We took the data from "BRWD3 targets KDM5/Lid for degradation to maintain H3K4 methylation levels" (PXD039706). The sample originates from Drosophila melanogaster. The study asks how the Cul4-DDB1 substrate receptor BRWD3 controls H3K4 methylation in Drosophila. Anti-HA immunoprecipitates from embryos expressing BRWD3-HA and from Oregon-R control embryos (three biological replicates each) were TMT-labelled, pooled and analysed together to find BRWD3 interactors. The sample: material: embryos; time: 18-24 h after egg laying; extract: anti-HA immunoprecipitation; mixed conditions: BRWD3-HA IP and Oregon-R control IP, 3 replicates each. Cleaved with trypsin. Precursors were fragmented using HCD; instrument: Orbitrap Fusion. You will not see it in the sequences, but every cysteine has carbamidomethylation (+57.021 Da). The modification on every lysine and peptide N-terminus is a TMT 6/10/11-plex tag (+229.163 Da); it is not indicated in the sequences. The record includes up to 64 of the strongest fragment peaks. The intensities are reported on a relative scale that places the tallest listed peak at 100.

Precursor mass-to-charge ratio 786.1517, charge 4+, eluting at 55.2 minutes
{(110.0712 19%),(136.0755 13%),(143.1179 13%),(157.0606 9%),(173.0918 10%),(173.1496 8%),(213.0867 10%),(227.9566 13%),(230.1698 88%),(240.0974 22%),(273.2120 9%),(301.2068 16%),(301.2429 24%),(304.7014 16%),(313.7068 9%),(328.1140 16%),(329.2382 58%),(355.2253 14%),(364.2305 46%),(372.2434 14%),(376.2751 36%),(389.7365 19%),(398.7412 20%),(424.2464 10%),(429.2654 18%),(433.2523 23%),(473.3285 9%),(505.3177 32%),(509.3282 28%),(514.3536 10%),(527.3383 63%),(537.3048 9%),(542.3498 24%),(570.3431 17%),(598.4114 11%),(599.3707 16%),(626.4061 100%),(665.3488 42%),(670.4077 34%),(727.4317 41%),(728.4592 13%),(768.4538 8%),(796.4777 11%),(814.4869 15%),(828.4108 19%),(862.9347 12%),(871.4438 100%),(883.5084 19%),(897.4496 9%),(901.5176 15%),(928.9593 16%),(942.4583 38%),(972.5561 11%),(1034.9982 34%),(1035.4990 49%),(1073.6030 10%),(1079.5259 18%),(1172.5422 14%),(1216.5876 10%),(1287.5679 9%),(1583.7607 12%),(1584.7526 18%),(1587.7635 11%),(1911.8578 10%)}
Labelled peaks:
  376.2751 y1 +K
  505.3177 y2 +E
  665.3488 y3 +C
  828.4108 y4 +Y
  942.4583 y5 +N
  1172.5422 y7 +TE
  1287.5679 y8 +D
  871.4438 y10^2 +PK
  928.9593 y11^2 +D
  1034.9982 y13^2 +PD
  329.2382 b1 +V
  527.3383 b3 +PT
  626.4061 b4 +V
  814.4869 b6 +TS
  901.5176 b7 +S
  972.5561 b8 +A
  1073.6030 b9 +T
  862.9347 y10-NH3^2
  509.3282 b3-H2O
  796.4777 b6-H2O
  883.5084 b7-H2O
  301.2429 a1
  598.4114 a4
  173.0918 internal AT
  213.0867 internal PD
  328.1140 internal PDD
  570.3431 internal DPK
  897.4496 internal PDDPKD
  136.0755 Y immonium
  230.1698 tag ion
  1035.4990 y13^2+i
Candidates:
1. VPTVTSSATPDDPKDTENYCEK (0.99)
Mods: only the fixed ones | Monoisotopic mass: 3140.5792 Da | Error: -0.5 ppm | Bonds covered: 16 of 21 | Residues the ladder does not order: P2-T3, T5-S6, P10-D11, P13-K14, T16-E17